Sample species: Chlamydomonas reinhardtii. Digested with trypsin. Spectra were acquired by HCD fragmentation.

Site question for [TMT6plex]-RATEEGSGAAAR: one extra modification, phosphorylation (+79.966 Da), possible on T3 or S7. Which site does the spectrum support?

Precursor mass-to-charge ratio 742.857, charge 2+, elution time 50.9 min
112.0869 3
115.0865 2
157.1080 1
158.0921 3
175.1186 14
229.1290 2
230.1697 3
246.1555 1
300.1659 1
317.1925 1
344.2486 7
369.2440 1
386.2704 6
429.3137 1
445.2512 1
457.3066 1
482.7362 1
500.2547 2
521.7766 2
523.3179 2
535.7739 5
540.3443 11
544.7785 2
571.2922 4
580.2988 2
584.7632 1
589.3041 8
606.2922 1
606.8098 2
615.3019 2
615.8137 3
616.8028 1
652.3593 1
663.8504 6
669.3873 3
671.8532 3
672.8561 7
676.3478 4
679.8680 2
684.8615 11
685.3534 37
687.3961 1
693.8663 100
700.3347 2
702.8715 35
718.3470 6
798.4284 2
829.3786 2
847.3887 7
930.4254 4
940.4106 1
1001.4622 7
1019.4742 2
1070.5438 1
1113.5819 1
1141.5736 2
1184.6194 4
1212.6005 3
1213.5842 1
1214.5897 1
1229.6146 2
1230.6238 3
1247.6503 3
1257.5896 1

T3 bears the modification, and the peptide is [TMT6plex]-RAT[Phospho]EEGSGAAAR. It is T3, and not S7, that fits y7 at 589.3041, y8 at 718.3470 and y9 at 847.3887.

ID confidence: very high, 99%
Assignments:
693.8663: prec-H3PO4^2
175.1186: y1
540.3443: b3-H3PO4
589.3041: y7
1001.4622: y11-H3PO4
847.3887: y9
386.2704: b1
718.3470: y8
535.7739: b9-H3PO4^2
571.2922: y7-H2O
930.4254: y10-H3PO4
230.1697: whole tag
112.0869: imm. R-NH3
669.3873: b4-H3PO4
158.0921: y1-NH3
229.1290: y2-NH3
829.3786: y9-H2O
606.8098: b11-H3PO4^2
500.2547: b8-H3PO4^2
798.4284: b5-H3PO4
700.3347: y8-H2O
1141.5736: b10-H3PO4
300.1659: y3-NH3
429.3137: a2
457.3066: b2
584.7632: b9^2
246.1555: y2
317.1925: y3
1070.5438: b9-H3PO4
157.1080: y1-H2O
445.2512: y5